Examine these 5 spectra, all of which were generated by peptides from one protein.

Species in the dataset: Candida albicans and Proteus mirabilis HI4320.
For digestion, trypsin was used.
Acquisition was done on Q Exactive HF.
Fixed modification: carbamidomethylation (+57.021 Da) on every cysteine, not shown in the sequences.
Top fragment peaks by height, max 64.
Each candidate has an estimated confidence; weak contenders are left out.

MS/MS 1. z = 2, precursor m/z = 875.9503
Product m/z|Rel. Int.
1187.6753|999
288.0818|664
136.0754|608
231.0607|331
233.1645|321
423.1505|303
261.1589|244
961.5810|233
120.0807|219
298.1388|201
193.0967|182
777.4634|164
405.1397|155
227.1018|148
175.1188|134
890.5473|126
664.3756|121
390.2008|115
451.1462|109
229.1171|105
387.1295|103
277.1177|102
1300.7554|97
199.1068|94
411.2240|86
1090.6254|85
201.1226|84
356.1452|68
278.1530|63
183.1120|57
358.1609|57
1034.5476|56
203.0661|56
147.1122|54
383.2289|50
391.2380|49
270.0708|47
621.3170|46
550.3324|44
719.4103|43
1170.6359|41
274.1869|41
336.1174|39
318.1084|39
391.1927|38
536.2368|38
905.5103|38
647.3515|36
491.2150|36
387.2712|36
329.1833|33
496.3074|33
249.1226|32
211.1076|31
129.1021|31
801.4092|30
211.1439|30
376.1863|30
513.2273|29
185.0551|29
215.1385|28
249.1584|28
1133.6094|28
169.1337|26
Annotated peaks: imm Y = 136.0754, y1 = 175.1188, int(PE-CO) = 199.1068, a2 = 203.0661, int(LP) = 211.1439, int(PE) = 227.1018, b2 = 231.0607, b3-H2O = 270.0708, y2 = 274.1869, b3 = 288.0818, int(PEA) = 298.1388, int(DGY) = 336.1174, y3 = 387.2712, int(LPEA) = 411.2240, a4 = 423.1505, b4 = 451.1462, y4 = 550.3324, y5-NH3 = 647.3515, y5 = 664.3756, y6 = 777.4634, y7 = 890.5473, y8 = 961.5810, y9 = 1090.6254, y10 = 1187.6753, y11 = 1300.7554
Putative peptide: DDGYLPEALLNYLVR - 99%
Likely co-fragmented peptide: LFEVEVESVNTLLMK (2+, m/z 875.97): y1 = 147.1122, b2 = 261.1589, y2 = 278.1530, b3 = 390.2008, y3 = 391.2380, y6 = 719.4103, y8 = 905.5103, y9 = 1034.5476

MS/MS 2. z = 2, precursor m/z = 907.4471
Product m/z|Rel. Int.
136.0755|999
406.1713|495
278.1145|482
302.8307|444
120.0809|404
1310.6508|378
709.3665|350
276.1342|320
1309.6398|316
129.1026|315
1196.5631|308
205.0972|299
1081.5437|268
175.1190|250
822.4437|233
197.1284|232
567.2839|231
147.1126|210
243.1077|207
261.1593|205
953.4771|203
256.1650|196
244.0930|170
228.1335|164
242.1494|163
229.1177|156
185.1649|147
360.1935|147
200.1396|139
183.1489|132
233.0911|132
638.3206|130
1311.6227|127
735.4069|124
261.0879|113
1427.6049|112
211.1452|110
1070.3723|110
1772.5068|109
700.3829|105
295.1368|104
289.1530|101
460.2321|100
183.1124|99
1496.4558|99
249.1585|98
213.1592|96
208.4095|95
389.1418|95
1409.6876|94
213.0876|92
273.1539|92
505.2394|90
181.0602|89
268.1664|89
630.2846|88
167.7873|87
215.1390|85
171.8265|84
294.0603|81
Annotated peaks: imm Y = 136.0755, y1 = 175.1190, int(LAA) = 256.1650, b2-NH3 = 261.0879, b2 = 278.1145, b3-NH3 = 389.1418, b3 = 406.1713, b4 = 505.2394, y5 = 567.2839, y6 = 638.3206, y7 = 709.3665, y8 = 822.4437, y9 = 953.4771, y10 = 1081.5437, y11 = 1196.5631, y12 = 1309.6398, y12 M+1 = 1310.6508
Putative peptide: YNQVIDQMLAAGTAYR - 99%

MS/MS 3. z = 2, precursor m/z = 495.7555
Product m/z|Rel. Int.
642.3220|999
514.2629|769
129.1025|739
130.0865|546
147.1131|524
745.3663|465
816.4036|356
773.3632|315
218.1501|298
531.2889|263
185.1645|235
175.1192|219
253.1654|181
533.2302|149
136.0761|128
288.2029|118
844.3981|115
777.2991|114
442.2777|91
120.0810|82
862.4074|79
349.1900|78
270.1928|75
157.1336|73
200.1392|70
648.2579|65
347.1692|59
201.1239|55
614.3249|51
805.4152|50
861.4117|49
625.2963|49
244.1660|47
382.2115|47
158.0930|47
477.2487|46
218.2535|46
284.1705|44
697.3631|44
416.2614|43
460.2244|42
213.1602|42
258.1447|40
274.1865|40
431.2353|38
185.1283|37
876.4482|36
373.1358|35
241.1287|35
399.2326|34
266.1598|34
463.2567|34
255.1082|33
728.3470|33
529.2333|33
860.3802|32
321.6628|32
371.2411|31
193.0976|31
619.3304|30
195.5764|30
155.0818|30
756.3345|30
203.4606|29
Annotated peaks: y1-H2O = 129.1025, y1-NH3 = 130.0865, y1 = 147.1131, y2-H2O = 200.1392, y2-NH3 = 201.1239, y2 = 218.1501, b2-NH3 = 253.1654, b2 = 270.1928, b5++ = 321.6628, y3 = 349.1900, a3 = 371.2411, int(EDQ) = 373.1358, b3-NH3 = 382.2115, b3 = 399.2326, y4-NH3 = 460.2244, y4 = 477.2487, b4 = 514.2629, int(REDQ) = 529.2333, a5 = 614.3249, b5-NH3 = 625.2963, b5 = 642.3220, a6 = 745.3663, b6-NH3 = 756.3345, b6 = 773.3632, a7 = 816.4036, b7 = 844.3981
Putative peptide: LREDQMAK - 99%

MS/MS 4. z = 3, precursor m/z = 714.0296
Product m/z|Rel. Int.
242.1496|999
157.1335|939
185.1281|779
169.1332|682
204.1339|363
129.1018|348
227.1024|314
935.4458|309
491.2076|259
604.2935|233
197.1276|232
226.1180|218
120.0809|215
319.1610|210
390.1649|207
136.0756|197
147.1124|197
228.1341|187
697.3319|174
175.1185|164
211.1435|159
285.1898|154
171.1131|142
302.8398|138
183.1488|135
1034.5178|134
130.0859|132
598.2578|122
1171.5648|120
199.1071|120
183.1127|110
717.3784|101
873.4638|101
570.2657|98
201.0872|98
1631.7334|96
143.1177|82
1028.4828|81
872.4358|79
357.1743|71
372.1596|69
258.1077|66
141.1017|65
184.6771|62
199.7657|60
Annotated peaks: y1-H2O = 129.1018, y1-NH3 = 130.0859, imm Y = 136.0756, int(LG-CO) = 143.1177, y1 = 147.1124, a2 = 157.1335, int(PV-CO) = 169.1332, int(LG) = 171.1131, b2 = 185.1281, int(PV) = 197.1276, int(PE-CO) = 199.1071, y2 = 204.1339, int(GAP) = 226.1180, int(PE) = 227.1024, b3 = 242.1496, y3 = 319.1610, int(PEY) = 390.1649, y5 = 491.2076, int(PEYAH) = 598.2578, y6 = 604.2935, int(PEYAHV) = 697.3319, y7 = 717.3784, y9 = 935.4458, y10 = 1034.5178, y11 = 1171.5648
Putative peptide: ALGAPVPEYAHVSMILGDDGK - 99%

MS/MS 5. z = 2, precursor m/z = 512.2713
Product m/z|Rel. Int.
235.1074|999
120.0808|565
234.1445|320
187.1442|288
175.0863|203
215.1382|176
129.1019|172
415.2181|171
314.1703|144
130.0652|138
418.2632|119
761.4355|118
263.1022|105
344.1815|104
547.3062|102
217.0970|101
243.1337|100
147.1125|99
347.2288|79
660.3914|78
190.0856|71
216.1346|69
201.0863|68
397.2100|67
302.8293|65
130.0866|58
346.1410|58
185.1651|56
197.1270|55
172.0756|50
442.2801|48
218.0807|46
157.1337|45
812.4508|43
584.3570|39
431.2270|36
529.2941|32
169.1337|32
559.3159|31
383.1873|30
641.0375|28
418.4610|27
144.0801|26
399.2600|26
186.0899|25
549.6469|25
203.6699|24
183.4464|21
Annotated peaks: imm F = 120.0808, y1-H2O = 129.1019, y1-NH3 = 130.0866, y1 = 147.1125, int(TL-CO) = 187.1442, int(TL-H2O) = 197.1270, int(EA) = 201.0863, int(TL) = 215.1382, y2-H2O = 216.1346, y2 = 234.1445, a2 = 235.1074, int(LE) = 243.1337, b2 = 263.1022, int(LEA) = 314.1703, int(TLE) = 344.1815, b3-H2O = 346.1410, y3 = 347.2288, int(TLEA) = 415.2181, y4 = 418.2632, y5-H2O = 529.2941, y5 = 547.3062, y6 = 660.3914, y7 = 761.4355
Putative peptide: DFTLEAISK - 99%

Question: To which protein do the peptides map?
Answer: Glutamate--tRNA ligase (gltX, B4EZQ7, Proteus mirabilis).

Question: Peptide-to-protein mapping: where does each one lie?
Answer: YNQVIDQMLAAGTAYR (83-98), LREDQMAK (109-116), ALGAPVPEYAHVSMILGDDGK (217-237), DDGYLPEALLNYLVR (253-267), DFTLEAISK (286-294).

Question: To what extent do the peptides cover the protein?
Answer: That is 69 of 472 residues, so 15%.